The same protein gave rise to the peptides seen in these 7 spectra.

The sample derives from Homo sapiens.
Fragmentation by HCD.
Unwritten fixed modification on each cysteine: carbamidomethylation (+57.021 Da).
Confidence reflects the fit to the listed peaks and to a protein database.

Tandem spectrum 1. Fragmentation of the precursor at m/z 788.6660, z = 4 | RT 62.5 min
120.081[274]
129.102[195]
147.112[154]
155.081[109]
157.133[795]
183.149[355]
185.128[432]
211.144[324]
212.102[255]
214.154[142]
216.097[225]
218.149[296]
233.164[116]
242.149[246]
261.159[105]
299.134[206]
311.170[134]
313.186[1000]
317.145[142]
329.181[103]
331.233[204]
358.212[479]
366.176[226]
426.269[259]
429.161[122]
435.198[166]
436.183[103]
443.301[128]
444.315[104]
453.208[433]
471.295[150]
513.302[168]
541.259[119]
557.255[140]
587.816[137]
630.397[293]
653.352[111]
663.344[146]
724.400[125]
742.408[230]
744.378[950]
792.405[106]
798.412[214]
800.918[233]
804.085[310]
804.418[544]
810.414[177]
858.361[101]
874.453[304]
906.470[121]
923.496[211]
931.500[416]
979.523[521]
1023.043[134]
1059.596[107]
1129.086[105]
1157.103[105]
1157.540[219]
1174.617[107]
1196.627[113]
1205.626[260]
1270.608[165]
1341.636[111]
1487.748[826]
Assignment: AIQLSQTPGPNSPIFLPTDDKWDWLLAK - near certain
Identified fragments:
m/z 147.112: y_1
m/z 218.149: y_2
m/z 331.233: y_3
m/z 444.315: y_4
m/z 630.397: y_5
m/z 931.500: y_7
m/z 1059.596: y_8
m/z 1174.617: y_9
m/z 587.816: y_9++
m/z 1487.748: y_12
m/z 744.378: y_12++
m/z 800.918: y_13++
m/z 874.453: y_14++
m/z 979.523: y_16++
m/z 653.352: y_16+++
m/z 1023.043: y_17++
m/z 1157.103: y_20++
m/z 1205.626: y_21++
m/z 804.085: y_21+++
m/z 185.128: b_2
m/z 313.186: b_3
m/z 426.269: b_4
m/z 513.302: b_5
m/z 742.408: b_7
m/z 129.102: y_1-H2O
m/z 792.405: y_13-NH3++
m/z 1196.627: y_21-H2O++
m/z 724.400: b_7-H2O
m/z 157.133: a_2
m/z 155.081: int PG
m/z 183.149: int PI-CO
m/z 211.144: int PI
m/z 212.102: int PN
m/z 214.154: int IQ-CO
m/z 216.097: int SQ
m/z 233.164: int IF-CO
m/z 242.149: int IQ
m/z 261.159: int IF
m/z 299.134: int PNS
m/z 311.170: int QLS-H2O
m/z 317.145: int SQT
m/z 329.181: int QLS
m/z 358.212: int PIF
m/z 366.176: int PGPN
m/z 429.161: int PTDD
m/z 453.208: int PGPNS
m/z 471.295: int PIFL
m/z 557.255: int PTDDK
m/z 120.081: imm. F
m/z 804.418: y_21+++ isotope

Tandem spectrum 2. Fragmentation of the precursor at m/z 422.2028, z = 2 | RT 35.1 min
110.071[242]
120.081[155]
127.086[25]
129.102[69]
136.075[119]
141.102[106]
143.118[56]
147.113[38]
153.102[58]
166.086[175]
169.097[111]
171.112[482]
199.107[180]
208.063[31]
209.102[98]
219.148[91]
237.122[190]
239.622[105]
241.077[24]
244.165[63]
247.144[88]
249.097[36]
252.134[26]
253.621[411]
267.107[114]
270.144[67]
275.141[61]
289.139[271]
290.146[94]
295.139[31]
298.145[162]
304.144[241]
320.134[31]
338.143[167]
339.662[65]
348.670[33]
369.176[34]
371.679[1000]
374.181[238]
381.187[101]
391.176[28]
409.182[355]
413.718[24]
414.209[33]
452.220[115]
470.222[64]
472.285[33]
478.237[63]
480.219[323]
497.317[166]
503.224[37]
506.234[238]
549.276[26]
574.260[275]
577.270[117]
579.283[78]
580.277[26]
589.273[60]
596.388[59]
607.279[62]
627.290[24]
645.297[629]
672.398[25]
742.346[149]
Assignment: TPAAEHAF - near certain
Identified fragments:
m/z 166.086: y_1
m/z 237.122: y_2
m/z 374.181: y_3
m/z 503.224: y_4
m/z 574.260: y_5
m/z 645.297: y_6
m/z 742.346: y_7
m/z 371.679: y_7++
m/z 199.107: b_2
m/z 270.144: b_3
m/z 470.222: b_5
m/z 607.279: b_6
m/z 304.144: b_6++
m/z 339.662: b_7++
m/z 627.290: y_6-H2O
m/z 252.134: b_3-H2O
m/z 589.273: b_6-H2O
m/z 295.139: b_6-H2O++
m/z 171.112: a_2
m/z 579.283: a_6
m/z 141.102: int PA-CO
m/z 169.097: int PA
m/z 209.102: int HA
m/z 249.097: int EH-H2O
m/z 267.107: int EH
m/z 320.134: int AEH-H2O
m/z 338.143: int AEH
m/z 369.176: int PAAE
m/z 409.182: int AAEH
m/z 506.234: int PAAEH
m/z 577.270: int PAAEHA
m/z 110.071: imm. H
m/z 120.081: imm. F

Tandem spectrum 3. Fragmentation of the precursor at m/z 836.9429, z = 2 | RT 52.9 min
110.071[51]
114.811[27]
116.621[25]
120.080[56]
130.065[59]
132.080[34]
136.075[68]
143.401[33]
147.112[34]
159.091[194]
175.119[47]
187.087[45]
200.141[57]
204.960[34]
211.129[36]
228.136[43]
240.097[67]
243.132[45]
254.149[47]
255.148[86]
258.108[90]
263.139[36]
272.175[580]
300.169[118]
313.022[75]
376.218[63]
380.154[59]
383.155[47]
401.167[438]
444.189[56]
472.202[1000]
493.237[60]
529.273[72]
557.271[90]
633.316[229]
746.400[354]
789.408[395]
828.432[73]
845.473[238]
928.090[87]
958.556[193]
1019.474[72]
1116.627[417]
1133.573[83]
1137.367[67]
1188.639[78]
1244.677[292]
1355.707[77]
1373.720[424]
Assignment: WLEGAGTLVLQEGTAK - very likely
Identified fragments:
m/z 147.112: y_1
m/z 376.218: y_4
m/z 633.316: y_6
m/z 746.400: y_7
m/z 845.473: y_8
m/z 958.556: y_9
m/z 1116.627: y_11
m/z 1244.677: y_13
m/z 1373.720: y_14
m/z 300.169: b_2
m/z 557.271: b_5
m/z 828.432: b_8
m/z 1355.707: y_14-H2O
m/z 272.175: a_2
m/z 529.273: a_5
m/z 240.097: int QE-H2O
m/z 243.132: int LE
m/z 258.108: int QE
m/z 159.091: imm. W

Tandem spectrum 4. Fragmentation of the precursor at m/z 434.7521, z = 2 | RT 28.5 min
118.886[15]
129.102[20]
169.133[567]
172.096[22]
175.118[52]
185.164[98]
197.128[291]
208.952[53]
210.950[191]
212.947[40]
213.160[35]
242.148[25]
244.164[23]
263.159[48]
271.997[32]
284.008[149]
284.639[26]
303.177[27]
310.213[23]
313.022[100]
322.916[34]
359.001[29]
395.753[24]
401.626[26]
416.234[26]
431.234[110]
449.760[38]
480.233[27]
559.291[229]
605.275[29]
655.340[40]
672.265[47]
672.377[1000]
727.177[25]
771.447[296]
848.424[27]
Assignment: PVLQQQR - near certain
Identified fragments:
m/z 175.118: y_1
m/z 303.177: y_2
m/z 431.234: y_3
m/z 559.291: y_4
m/z 672.377: y_5
m/z 771.447: y_6
m/z 197.128: b_2
m/z 310.213: b_3
m/z 169.133: a_2
m/z 185.164: int VL-CO
m/z 213.160: int VL
m/z 242.148: int LQ

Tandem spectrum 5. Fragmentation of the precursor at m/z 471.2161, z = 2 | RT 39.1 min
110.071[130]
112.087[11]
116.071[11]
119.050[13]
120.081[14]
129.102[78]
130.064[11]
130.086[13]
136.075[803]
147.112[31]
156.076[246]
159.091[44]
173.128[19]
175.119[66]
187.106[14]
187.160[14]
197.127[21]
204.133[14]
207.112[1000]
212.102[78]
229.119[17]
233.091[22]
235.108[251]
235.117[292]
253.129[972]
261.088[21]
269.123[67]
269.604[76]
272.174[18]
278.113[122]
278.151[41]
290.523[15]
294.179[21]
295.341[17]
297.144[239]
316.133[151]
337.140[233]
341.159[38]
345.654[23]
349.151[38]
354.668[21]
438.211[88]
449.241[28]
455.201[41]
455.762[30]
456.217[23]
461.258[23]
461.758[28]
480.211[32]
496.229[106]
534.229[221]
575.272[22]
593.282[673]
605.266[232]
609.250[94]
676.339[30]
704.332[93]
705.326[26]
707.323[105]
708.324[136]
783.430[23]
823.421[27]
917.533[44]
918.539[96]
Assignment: AYNPGWPH - very likely
Identified fragments:
m/z 156.076: y_1
m/z 253.129: y_2
m/z 496.229: y_4
m/z 593.282: y_5
m/z 297.144: y_5++
m/z 707.323: y_6
m/z 235.108: b_2
m/z 349.151: b_3
m/z 235.117: y_2-H2O
m/z 345.654: y_6-NH3++
m/z 207.112: a_2
m/z 212.102: int NP
m/z 269.123: int NPG
m/z 278.113: int YN
m/z 341.159: int PGW
m/z 438.211: int PGWP
m/z 455.201: int NPGW
m/z 110.071: imm. H
m/z 136.075: imm. Y
m/z 159.091: imm. W

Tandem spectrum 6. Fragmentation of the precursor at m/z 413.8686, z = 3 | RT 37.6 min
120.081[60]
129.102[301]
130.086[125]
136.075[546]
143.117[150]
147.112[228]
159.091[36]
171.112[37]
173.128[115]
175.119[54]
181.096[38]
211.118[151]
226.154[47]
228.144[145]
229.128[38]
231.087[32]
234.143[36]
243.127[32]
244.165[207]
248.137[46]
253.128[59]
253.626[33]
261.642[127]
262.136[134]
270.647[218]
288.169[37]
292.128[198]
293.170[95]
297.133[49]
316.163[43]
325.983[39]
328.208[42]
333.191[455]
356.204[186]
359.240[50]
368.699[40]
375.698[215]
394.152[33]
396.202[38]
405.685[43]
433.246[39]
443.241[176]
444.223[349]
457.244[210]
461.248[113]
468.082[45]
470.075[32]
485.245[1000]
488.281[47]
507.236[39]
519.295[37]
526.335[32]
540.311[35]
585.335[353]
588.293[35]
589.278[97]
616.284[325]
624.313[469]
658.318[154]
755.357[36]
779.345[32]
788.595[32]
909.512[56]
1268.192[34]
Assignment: ARQEMYQWK - near certain
Identified fragments:
m/z 147.112: y_1
m/z 333.191: y_2
m/z 461.248: y_3
m/z 624.313: y_4
m/z 755.357: y_5
m/z 228.144: b_2
m/z 356.204: b_3
m/z 485.245: b_4
m/z 243.127: b_4++
m/z 616.284: b_5
m/z 779.345: b_6
m/z 129.102: y_1-H2O
m/z 130.086: y_1-NH3
m/z 316.163: y_2-NH3
m/z 443.241: y_3-H2O
m/z 444.223: y_3-NH3
m/z 211.118: b_2-NH3
m/z 328.208: a_3
m/z 588.293: a_5
m/z 292.128: int YQ
m/z 136.075: imm. Y
m/z 159.091: imm. W

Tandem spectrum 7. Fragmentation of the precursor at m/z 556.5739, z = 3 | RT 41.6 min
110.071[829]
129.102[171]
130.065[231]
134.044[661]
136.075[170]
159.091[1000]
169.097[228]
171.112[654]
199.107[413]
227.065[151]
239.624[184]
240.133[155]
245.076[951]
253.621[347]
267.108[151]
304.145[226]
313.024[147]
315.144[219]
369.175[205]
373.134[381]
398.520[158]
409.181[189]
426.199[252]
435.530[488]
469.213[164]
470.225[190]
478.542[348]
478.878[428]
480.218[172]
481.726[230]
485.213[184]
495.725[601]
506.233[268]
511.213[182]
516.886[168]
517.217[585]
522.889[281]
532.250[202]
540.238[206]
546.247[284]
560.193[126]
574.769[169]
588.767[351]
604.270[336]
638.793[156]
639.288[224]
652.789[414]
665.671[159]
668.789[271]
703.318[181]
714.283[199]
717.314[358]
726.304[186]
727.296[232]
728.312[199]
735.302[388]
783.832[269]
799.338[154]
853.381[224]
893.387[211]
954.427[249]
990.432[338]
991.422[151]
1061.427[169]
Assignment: TPAAEHAFEHWQED - near certain
Identified fragments:
m/z 134.044: y_1
m/z 714.283: y_5
m/z 1061.427: y_8
m/z 735.302: y_12++
m/z 783.832: y_13++
m/z 522.889: y_13+++
m/z 199.107: b_2
m/z 470.225: b_5
m/z 304.145: b_6++
m/z 954.427: b_9
m/z 546.247: b_10++
m/z 639.288: b_11++
m/z 703.318: b_12++
m/z 245.076: y_2-H2O
m/z 373.134: y_3-H2O
m/z 560.193: y_4-NH3
m/z 726.304: y_12-H2O++
m/z 171.112: a_2
m/z 169.097: int PA
m/z 240.133: int PAA
m/z 267.108: int EH
m/z 315.144: int WQ
m/z 369.175: int PAAE
m/z 409.181: int AAEH
m/z 485.213: int EHAF
m/z 506.233: int PAAEH
m/z 110.071: imm. H
m/z 159.091: imm. W

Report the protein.
Polyunsaturated fatty acid lipoxygenase ALOX15B (ALOX15B, O15296).

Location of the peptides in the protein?
WLEGAGTLVLQEGTAK (109-124), PVLQQQR (132-138), ARQEMYQWK (144-152), AYNPGWPH (153-160), TPAAEHAF (222-229), TPAAEHAFEHWQED (222-235), AIQLSQTPGPNSPIFLPTDDKWDWLLAK (330-357).

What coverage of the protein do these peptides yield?
Coverage by residue: 82 of 676 (12%).